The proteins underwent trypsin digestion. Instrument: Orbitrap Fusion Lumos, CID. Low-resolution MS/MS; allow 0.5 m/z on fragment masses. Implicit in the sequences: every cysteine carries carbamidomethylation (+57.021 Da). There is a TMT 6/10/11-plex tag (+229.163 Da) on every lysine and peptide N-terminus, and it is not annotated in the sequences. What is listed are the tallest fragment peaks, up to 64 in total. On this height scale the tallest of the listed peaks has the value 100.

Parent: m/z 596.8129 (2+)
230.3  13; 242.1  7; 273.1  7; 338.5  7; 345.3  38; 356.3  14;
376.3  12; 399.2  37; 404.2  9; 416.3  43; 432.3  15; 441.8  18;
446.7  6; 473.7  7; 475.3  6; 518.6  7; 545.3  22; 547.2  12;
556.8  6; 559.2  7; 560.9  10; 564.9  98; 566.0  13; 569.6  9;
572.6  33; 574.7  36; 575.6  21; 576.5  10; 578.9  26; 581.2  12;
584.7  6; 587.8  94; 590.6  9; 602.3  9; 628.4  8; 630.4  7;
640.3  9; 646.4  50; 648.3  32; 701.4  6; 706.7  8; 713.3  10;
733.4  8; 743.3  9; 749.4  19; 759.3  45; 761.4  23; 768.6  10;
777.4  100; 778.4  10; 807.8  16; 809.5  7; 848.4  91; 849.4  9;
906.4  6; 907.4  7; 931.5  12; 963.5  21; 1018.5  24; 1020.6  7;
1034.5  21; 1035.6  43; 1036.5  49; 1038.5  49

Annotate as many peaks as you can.
y4 (416.3), y5 (547.2), y6 (648.3), y7 (761.4), y8 (848.4), b1 (345.3), b2 (432.3), b3 (545.3), b4 (646.4), b5 (777.4), b7 (931.5), b8 (1018.5), y6-H2O (630.4), b4-H2O (628.4), a2 (404.2), a5 (749.4), precursor-H2O^2 (587.8), b5 M+1 (778.4), y8 M+1 (849.4)

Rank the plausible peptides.
DSLTMPGSR - 0.99

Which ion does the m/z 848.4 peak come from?
Peak m/z 848.4 -> y8: the last 8 residues (SLTMPGSR), charge 1+.